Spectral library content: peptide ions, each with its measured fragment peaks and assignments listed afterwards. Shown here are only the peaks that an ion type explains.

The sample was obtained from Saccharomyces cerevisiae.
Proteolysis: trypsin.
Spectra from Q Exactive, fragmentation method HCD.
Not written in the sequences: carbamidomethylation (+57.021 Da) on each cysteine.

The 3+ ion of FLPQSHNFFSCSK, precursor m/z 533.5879
BEGIN PEAKS
120.081 100.0 "immonium F"
129.102 42.9 "y1-H2O"
130.086 9.0 "y1-NH3"
147.113 22.6 "y1"
226.119 13.6 "int PQ"
233.165 66.0 "a2"
234.145 12.0 "y2"
261.160 13.9 "b2"
446.869 27.7 "y11^3"
481.206 12.6 "y4"
557.245 6.0 "y9^2"
612.764 6.2 "y10-NH3^2"
628.276 11.6 "y5"
669.800 65.3 "y11^2"
775.345 5.9 "y6"
889.389 9.2 "y7"
1113.480 15.0 "y9"
END PEAKS
Estimated probability: 99%

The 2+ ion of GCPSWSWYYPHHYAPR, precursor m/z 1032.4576
BEGIN PEAKS
159.092 6.9 "immonium W"
175.119 9.1 "y1"
185.091 5.0 "int PS"
218.060 17.9 "b2"
272.172 14.3 "y2"
343.211 16.3 "y3"
384.134 6.9 "b4-H2O"
402.142 7.4 "b4"
458.205 8.5 "int PSWS"
506.274 19.9 "y4"
570.215 10.7 "b5-H2O"
643.331 20.0 "y5"
831.885 9.2 "y12^2"
860.419 6.2 "y7-NH3"
877.443 100.0 "y7"
923.926 48.4 "y14^2"
924.431 66.3 "y14^2 13C"
1023.456 4.9 "precursor-H2O^2"
1023.946 7.0 "precursor-NH3^2"
1040.508 42.8 "y8"
1169.451 5.3 "b9-H2O"
1203.569 39.9 "y9"
1389.644 22.9 "y10"
1421.576 5.5 "b11"
1476.691 45.1 "y11"
1662.751 10.1 "y12"
1721.692 6.8 "b13"
1749.796 7.4 "y13"
1846.855 9.7 "y14"
END PEAKS
Estimated probability: 99%